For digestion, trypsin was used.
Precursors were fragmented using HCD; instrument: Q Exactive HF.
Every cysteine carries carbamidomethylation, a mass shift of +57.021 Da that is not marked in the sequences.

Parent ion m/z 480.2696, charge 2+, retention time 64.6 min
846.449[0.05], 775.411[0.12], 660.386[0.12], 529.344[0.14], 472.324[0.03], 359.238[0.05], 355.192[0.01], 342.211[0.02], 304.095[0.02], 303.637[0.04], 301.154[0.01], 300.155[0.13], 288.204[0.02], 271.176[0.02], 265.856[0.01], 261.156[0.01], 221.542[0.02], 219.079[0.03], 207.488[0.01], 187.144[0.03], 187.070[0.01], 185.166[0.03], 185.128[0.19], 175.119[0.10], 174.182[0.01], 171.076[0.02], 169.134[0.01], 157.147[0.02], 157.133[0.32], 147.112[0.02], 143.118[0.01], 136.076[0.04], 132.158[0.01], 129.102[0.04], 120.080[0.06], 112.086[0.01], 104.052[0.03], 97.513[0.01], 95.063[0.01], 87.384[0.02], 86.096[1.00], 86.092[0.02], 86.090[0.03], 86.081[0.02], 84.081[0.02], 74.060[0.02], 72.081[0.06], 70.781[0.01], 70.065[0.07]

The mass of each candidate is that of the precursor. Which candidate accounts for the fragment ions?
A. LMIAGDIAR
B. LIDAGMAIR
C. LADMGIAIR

C, which is LADMGIAIR. b and y ions that find a matching peak: 3 for A, 4 for B and 10 for C.

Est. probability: 99%
Annotated peaks:
175.119  y1
288.204  y2
359.238  y3
472.324  y4
529.344  y5
660.386  y6
775.411  y7
846.449  y8
185.128  b2
300.155  b3
271.176  y2-NH3
342.211  y3-NH3
157.133  a2
187.070  internal-AD
304.095  internal-DMG
86.096  L/I immonium
104.052  M immonium
112.086  R-NH3 immonium